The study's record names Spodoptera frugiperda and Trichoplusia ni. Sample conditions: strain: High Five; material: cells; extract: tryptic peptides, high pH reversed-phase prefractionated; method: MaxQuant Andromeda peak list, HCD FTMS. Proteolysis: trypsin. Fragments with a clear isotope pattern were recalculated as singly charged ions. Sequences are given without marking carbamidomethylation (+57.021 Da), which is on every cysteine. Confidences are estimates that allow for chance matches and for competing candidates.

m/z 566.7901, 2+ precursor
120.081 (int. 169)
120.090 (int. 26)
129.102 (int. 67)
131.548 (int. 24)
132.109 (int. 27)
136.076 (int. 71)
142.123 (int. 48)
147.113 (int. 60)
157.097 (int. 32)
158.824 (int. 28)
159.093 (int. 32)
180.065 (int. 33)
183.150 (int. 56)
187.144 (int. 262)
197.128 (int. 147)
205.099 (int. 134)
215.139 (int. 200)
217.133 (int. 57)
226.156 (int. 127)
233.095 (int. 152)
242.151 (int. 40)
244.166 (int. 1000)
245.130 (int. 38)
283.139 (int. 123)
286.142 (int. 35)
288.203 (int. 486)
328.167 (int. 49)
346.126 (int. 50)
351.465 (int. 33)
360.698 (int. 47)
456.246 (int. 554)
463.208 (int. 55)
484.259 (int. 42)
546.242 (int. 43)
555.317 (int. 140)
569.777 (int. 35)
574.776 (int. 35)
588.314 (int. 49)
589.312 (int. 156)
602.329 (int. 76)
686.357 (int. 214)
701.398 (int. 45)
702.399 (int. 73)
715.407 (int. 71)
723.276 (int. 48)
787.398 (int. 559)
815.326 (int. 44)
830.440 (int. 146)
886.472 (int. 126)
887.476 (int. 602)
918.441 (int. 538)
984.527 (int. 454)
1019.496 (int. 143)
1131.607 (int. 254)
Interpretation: LTMTMVPDPK
Confidence: 0.99
Chemical formula: C49H85N11O15S2
Monoisotopic mass: 1131.5668 Da
Error: -1.0 ppm
Explained intensity: 54%
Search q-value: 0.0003
Observed mass: 1131.566 Da
Order not shown by the fragments: P7-D8
Ions assigned:
129.10	y1-18
147.11	y1
187.14	a2
197.13	b2-18
205.10	int(TM-28)
215.14	b2
226.16	y2-18
233.10	int(TM)
244.17	y2
328.17	b3-18
456.25	y4
463.21	int(MTMV)
555.32	y5
686.36	y6
787.40	y7
918.44	y8
1019.50	y9